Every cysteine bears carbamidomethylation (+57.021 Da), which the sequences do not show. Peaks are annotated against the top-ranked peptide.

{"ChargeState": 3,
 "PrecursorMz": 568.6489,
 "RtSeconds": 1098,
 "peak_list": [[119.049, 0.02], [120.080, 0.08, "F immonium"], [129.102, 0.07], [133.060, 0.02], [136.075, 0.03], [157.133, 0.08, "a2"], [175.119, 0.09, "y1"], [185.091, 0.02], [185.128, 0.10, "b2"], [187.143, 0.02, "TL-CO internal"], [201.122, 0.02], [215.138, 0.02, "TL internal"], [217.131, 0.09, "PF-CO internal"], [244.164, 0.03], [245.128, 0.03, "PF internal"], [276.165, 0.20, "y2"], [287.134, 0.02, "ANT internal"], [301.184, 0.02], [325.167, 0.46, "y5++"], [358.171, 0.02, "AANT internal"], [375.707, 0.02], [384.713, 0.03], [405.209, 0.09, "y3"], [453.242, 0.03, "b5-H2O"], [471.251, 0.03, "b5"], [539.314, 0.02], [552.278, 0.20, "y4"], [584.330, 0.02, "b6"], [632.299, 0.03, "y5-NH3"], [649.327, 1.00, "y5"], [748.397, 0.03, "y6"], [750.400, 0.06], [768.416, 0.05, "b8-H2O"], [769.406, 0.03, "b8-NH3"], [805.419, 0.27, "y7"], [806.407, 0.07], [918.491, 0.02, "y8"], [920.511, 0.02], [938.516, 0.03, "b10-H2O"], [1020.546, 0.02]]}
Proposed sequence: LAANTLTTLGVPFETR
Est. probability: 99%
Next best: none in contention
Formula: C76H126N20O24
Mass error: -0.3 ppm
Matched intensity: 86%
Bond coverage: 11 of 15
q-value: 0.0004
Protein: Bifunctional purine synthesis protein purC/E (purC/E, Q54QE4)
Precursor neutral mass: 1702.925 Da
Order not shown by the fragments: L1-A2, A3-T5

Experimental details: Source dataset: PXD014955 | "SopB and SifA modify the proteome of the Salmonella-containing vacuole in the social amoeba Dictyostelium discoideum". The study covers Dictyostelium discoideum and Salmonella enterica subsp. enterica serovar Typhimurium str. 14028S. Sample details: fraction: gel slice 3. The protein sample was treated with trypsin for digestion. The fragmentation method was HCD, and the measurements were made on Q Exactive.